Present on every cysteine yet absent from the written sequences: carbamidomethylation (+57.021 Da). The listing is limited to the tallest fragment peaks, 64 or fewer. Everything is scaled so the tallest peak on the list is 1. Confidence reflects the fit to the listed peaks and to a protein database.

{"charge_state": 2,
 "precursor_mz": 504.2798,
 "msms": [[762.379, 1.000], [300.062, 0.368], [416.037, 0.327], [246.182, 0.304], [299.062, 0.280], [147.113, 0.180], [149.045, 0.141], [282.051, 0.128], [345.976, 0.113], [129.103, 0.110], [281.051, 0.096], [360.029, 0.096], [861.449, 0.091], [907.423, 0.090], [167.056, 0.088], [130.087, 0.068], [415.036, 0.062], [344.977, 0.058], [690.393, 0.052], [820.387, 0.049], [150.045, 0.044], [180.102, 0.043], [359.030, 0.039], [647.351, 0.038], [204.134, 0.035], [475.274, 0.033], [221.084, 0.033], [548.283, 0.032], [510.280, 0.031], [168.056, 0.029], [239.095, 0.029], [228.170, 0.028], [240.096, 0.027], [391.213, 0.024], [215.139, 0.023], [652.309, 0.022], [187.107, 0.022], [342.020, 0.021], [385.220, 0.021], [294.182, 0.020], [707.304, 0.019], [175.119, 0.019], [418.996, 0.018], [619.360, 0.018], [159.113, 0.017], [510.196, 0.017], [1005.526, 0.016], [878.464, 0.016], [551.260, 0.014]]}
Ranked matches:
1. IRDYVDVK [near certain]
Modified residues: none
Molecular formula: C45H74N12O14
Mass error: +0.3 ppm
Bonds covered: 5 of 7
Source protein: Histone acetyltransferase type B catalytic subunit (LOC113499639, A0A7E5W667)
Residues the ladder does not order: I1-D3
What each peak is: 762.379 is b6 | 246.182 is y2 | 147.113 is y1 | 129.103 is y1-H2O | 861.449 is b7 | 130.087 is y1-NH3 | 647.351 is b5 | 548.283 is b4 | 228.170 is y2-H2O | 385.220 is b3 | 619.360 is a5

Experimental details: The study's record names Spodoptera frugiperda and Trichoplusia ni. Sample conditions: strain: High Five; material: cells; extract: tryptic peptides, high pH reversed-phase prefractionated; method: MaxQuant Andromeda peak list, HCD FTMS. The protein sample was treated with trypsin for digestion. Charge deconvolution was applied to those fragments whose charge was readable.